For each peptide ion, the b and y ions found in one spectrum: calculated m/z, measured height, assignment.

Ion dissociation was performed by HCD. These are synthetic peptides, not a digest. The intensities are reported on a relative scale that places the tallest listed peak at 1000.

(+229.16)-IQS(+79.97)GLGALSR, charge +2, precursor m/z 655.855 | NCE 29
175.12   170 y1
262.15   50 y2
343.25   190 b1
375.24   60 y3
446.27   40 y4
471.31   70 b2
503.29   90 y5
616.38   1000 y6
673.40   230 y7
808.42   30 b5
840.40   10 y8
865.44   20 b6
936.48   40 b7
1049.56   20 b8

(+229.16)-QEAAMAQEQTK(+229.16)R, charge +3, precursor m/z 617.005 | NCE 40
175.12   570 y1
266.69   70 y2^2
317.22   60 y3^2
358.23   490 b1
381.25   410 y4^2
445.77   50 y5^2
487.27   470 b2
509.80   50 y6^2
532.38   40 y2
545.31   90 y7^2
558.31   440 b3
610.83   100 y8^2
629.35   1000 b4
633.42   60 y3
646.35   120 y9^2
681.87   230 y10^2
746.39   230 y11^2
760.39   460 b5
831.42   260 b6
837.95   190 b11^2
890.53   70 y5
959.48   80 b7
1018.58   70 y6
1088.52   60 b8
1089.62   100 y7
1216.58   20 b9
1220.66   60 y8
1291.70   40 y9
1317.63   20 b10
1362.74   30 y10
1491.78   20 y11

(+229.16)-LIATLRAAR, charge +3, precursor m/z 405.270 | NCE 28
159.10   21 y3^2
175.12   957 y1
237.15   108 y4^2
246.16   226 y2
293.69   280 y5^2
317.19   1000 y3
343.25   645 b1
344.22   54 y6^2
379.74   183 y7^2
436.28   774 y8^2
449.31   473 b6^2
456.34   903 b2
473.29   32 y4
484.83   194 b7^2
520.34   731 b8^2
527.38   860 b3
628.42   581 b4

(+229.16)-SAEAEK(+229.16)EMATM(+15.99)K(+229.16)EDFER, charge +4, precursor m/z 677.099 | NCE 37
175.12   929 y1
317.20   143 b1
388.24   71 b2
451.23   1000 y3
517.28   286 b3
526.78   71 y6^2
537.81   214 b6^2
566.26   143 y4
588.32   286 b4
602.33   500 b7^2
667.85   286 b8^2
703.37   214 b9^2
717.36   214 b5
752.39   214 b14^3
844.43   143 b16^3

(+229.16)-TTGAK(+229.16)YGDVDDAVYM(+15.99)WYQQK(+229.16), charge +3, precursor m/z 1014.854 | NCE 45
331.22   220 b1
376.28   590 y1
432.27   120 b2
459.29   90 b5^2
489.29   170 b3
504.33   360 y2
540.83   70 b6^2
560.32   200 b4
569.34   40 b7^2
626.85   590 b8^2
632.39   250 y3
676.38   40 b9^2
733.90   230 b10^2
791.41   1000 b11^2
795.46   240 y4
826.93   240 b12^2
876.46   70 b13^2
917.58   90 b5
981.54   110 y5
1080.65   30 b6
1137.67   20 b7
1252.69   110 b8
1466.79   20 b10
1581.82   60 b11

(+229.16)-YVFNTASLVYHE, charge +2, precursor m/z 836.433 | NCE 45
148.06   20 y1
285.12   930 y2
393.23   980 b1
448.18   70 y3
492.30   1000 b2
639.37   650 b3
753.41   700 b4
854.46   370 b5
925.50   310 b6
1012.53   370 b7
1125.61   30 b8

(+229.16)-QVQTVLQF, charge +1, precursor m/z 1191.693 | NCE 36
294.14   30 y2
358.23   1000 b1
457.30   590 b2
585.36   840 b3
686.40   920 b4
785.47   470 b5
898.56   210 b6
1026.61   60 b7

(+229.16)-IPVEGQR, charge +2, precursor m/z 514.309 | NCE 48
175.12   680 y1
303.18   60 y2
343.19   140 y6^2
343.25   1000 b1
360.20   590 y3
440.31   130 b2
489.24   120 y4
539.38   170 b3
588.31   90 y5
685.36   600 y6
725.44   30 b5

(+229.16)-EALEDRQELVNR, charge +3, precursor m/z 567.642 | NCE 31
175.12   164 y1
289.16   33 y2
359.21   49 b1
388.23   66 y3
430.25   66 b2
457.76   541 y7^2
472.26   164 b6^2
501.31   131 y4
515.28   1000 y8^2
536.29   33 b7^2
543.33   148 b3
600.81   246 b8^2
630.36   98 y5
636.34   33 y10^2
657.35   246 b9^2
671.86   115 y11^2
672.38   459 b4
706.88   229 b10^2
758.42   98 y6
763.90   312 b11^2
787.40   213 b5

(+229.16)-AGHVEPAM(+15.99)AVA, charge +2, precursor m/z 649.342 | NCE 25
189.12   10 y2
362.20   10 b5^2
407.20   10 y4
410.73   20 b6^2
446.25   60 b7^2
495.29   20 b3
519.77   360 b8^2
555.28   1000 b9^2
575.29   150 y6
594.36   50 b4
604.82   790 b10^2
704.33   10 y7
723.40   290 b5
891.49   30 b7
1038.52   20 b8

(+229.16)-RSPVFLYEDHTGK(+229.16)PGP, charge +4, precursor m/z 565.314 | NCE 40
116.07   140 y1
173.09   250 y2
193.64   40 b1^2
237.16   40 b2^2
270.14   340 y3
335.22   50 b4^2
386.27   60 b1
393.24   10 y6^2
408.75   180 b5^2
461.77   30 y7^2
465.29   230 b6^2
473.30   20 b2
491.93   120 b10^3
519.28   10 y8^2
525.61   20 b11^3
530.61   10 y12^3
544.62   30 b12^3
546.82   180 b7^2
570.36   10 b3
611.35   180 b8^2
627.40   50 y4
663.70   50 b13^3
665.34   20 y10^2
668.86   1000 b9^2
684.42   120 y5
737.39   40 b10^2
785.47   90 y6
795.41   10 y12^2
816.49   60 b5
929.58   60 b6
1092.64   20 b7
1221.68   20 b8
1336.71   40 b9

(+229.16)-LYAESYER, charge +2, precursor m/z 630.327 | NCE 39
175.12   1000 y1
304.16   100 y2
343.25   580 b1
467.22   80 y3
506.32   540 b2
554.26   330 y4
577.35   470 b3
683.30   50 y5
706.40   560 b4
754.34   110 y6
793.43   260 b5
917.40   180 y7
956.49   20 b6

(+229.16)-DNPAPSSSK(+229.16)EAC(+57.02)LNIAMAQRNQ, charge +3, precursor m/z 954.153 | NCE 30
345.20   1000 b1
459.24   600 b2
627.33   600 b4
671.87   200 b9^2
736.39   400 b10^2
771.91   200 b11^2
818.39   200 y7
851.93   200 b12^2
908.47   200 b13^2
965.49   600 b14^2
1022.03   200 b15^2
1057.55   400 b16^2
1117.56   800 y18^2
1158.60   200 y10
1201.61   600 y20^2
1258.63   400 y21^2

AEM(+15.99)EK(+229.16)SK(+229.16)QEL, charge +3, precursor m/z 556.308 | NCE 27
132.10   60 y1
201.09   150 b2
348.12   120 b3
389.20   110 y3
417.72   500 b5^2
595.88   240 y6^2
639.86   1000 b7^2
660.40   420 y7^2
703.89   380 b8^2
733.92   420 y8^2
746.46   90 y4
833.49   330 y5